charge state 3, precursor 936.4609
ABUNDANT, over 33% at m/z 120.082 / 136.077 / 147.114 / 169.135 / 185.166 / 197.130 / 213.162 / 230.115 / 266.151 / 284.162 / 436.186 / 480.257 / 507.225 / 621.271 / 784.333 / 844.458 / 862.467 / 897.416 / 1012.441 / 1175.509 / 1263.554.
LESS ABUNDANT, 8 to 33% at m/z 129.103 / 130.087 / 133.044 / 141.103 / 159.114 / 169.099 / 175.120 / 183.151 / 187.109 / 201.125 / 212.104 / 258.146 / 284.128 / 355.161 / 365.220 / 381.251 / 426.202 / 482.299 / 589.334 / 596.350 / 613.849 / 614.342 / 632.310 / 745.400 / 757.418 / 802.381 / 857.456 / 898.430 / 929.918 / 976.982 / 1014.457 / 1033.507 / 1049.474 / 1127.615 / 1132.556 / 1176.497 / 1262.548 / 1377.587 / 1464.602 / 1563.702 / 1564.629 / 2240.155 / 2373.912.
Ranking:
1. IVTQFSSVPVSVVSDSYDIYNAC[Carbamidomethyl]EK 99%
PTMs: carbamidomethylation on C23; Precursor error: +8.5 ppm; Explained intensity: 75%; Protein match: Nicotinamide phosphoribosyltransferase (NAMPT, P43490); Location: 265-289
Identified fragments: 120.082 -> imm F | 129.103 -> y1-H2O | 130.087 -> y1-NH3 | 133.044 -> imm C(cam) | 136.077 -> imm Y | 147.114 -> y1 | 159.114 -> int SV-CO | 169.099 -> int SV-H2O | 169.135 -> int VP-CO | 185.166 -> a2 | 187.109 -> int SV | 197.130 -> int VP | 201.125 -> int VT | 212.104 -> int TQ-H2O | 213.162 -> b2 | 230.115 -> int TQ | 258.146 -> y2-H2O | 266.151 -> int SVP-H2O | 284.162 -> int SVP | 436.186 -> y3 | 482.299 -> int PVSVV | 507.225 -> y4 | 589.334 -> b5 | 621.271 -> y5 | 745.400 -> b7-H2O | 784.333 -> y6 | 844.458 -> b8-H2O | 862.467 -> b8 | 897.416 -> y7 | 1012.441 -> y8 | 1014.457 -> y18-NH3²⁺ | 1127.615 -> b11-H2O | 1175.509 -> y9 | 1262.548 -> y10 | 1377.587 -> y11 | 1464.602 -> y12

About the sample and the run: Organism: Homo sapiens. Fragmentation mode: HCD.